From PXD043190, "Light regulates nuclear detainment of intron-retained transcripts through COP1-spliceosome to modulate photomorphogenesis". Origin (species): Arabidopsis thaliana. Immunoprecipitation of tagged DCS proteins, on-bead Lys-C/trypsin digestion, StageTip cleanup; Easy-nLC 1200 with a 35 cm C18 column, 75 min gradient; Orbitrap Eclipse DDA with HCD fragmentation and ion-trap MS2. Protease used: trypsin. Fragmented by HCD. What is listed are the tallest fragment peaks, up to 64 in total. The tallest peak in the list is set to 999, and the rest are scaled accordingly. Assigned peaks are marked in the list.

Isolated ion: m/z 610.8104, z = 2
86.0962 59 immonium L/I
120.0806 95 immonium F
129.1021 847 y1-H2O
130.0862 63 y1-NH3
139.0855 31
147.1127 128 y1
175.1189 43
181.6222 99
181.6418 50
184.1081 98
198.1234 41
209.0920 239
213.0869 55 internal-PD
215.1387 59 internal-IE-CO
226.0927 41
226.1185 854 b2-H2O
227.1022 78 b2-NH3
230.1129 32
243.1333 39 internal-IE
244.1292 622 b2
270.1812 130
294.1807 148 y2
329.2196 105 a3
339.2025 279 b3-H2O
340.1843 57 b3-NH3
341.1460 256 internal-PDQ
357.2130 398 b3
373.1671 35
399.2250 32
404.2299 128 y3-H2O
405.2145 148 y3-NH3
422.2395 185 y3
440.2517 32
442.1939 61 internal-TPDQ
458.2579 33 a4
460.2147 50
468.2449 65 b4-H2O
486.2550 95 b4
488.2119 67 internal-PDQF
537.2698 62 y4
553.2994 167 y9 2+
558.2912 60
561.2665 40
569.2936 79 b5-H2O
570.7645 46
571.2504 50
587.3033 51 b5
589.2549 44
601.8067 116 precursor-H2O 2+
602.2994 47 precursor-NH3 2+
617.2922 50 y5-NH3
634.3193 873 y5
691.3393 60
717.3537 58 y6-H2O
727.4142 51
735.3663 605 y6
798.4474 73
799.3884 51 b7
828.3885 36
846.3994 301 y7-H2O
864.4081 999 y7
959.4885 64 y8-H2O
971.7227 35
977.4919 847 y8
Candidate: DKIETPDQFK
Certainty: 0.99
Modified residues: none; Elemental formula: C54H85N13O19; Calculated monoisotopic mass: 1219.6085 Da; Explained intensity: 87%; Cleavages seen: 9 of 9; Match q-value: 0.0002; Precursor neutral mass: 1219.606 Da; Residues the ladder does not order: none